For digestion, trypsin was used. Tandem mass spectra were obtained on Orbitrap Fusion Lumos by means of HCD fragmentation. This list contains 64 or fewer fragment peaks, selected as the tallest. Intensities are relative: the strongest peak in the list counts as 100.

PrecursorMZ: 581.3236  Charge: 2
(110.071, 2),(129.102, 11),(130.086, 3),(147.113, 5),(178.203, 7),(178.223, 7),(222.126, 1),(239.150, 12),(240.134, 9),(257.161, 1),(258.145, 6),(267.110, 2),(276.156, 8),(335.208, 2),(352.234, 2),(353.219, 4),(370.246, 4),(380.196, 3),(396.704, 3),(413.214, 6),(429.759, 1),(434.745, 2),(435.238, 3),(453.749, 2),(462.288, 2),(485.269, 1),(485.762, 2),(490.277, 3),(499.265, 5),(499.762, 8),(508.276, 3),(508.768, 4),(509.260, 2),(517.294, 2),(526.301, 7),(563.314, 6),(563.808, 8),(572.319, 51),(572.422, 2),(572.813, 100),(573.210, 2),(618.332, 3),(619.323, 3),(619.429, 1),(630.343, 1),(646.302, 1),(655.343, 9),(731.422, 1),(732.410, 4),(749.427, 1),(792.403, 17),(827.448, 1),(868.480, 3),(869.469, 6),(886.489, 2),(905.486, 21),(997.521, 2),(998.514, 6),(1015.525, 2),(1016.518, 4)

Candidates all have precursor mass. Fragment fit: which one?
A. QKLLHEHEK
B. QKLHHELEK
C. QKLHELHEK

Result: C, QKLHELHEK.

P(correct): 99%
Ions assigned: imm. H 110.07; y1-H2O 129.10; y1-NH3 130.09; y1 147.11; b2-H2O 239.15; b2-NH3 240.13; b2 257.16; y2-H2O 258.15; internal HE 267.11; y2 276.16; b3-H2O 352.23; b3-NH3 353.22; b3 370.25; internal LHE 380.20; y6^2+ 396.70; y3 413.21; b7-H2O^2+ 434.75; b7-NH3^2+ 435.24; b4-NH3 490.28; b8-H2O^2+ 499.27; b8-NH3^2+ 499.76; b8^2+ 508.28; y8^2+ 517.29; y4 526.30; p-H2O^2+ 572.32; p-NH3^2+ 572.81; b5-H2O 618.33; b5-NH3 619.32; y5 655.34; b6-H2O 731.42; b6-NH3 732.41; b6 749.43; y6 792.40; b7-H2O 868.48; b7-NH3 869.47; b7 886.49; y7 905.49; b8-H2O 997.52; b8-NH3 998.51; b8 1015.53